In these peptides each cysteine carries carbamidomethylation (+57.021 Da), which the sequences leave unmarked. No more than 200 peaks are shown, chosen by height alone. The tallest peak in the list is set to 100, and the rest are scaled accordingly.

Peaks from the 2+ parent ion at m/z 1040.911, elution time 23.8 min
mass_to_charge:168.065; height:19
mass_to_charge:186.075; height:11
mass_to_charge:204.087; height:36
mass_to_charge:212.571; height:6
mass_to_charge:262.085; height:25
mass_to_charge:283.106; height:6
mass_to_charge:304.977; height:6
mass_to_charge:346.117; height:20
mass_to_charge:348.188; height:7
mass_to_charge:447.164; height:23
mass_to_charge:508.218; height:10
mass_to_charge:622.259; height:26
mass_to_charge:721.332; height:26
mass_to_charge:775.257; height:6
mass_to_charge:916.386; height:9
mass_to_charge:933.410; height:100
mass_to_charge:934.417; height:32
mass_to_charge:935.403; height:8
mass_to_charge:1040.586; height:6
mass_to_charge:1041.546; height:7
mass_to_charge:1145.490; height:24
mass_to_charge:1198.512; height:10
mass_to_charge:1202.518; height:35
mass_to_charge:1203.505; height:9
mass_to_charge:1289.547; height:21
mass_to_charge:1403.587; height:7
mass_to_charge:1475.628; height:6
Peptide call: TCNACANSGPDPDVNCSNK
Confidence: confident
PTMs: only the fixed ones
Calculated monoisotopic mass: 2079.8044 Da
Backbone bonds with an ion: 11 of 18
Measured neutral mass: 2079.807 Da
Assigned peaks:
933.410: y8
1202.518: y11
934.417: y8 M+1
721.332: y6
622.259: y5
262.085: b2
1145.490: y10
447.164: b4
1289.547: y12
346.117: int. CNA
508.218: y4
916.386: y8-NH3
1403.587: y13
348.188: y3
775.257: b7-NH3

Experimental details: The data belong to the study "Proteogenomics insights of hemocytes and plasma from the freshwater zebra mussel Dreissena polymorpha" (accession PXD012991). The sample is from Dreissena polymorpha. Protease: trypsin. The data come from Q Exactive.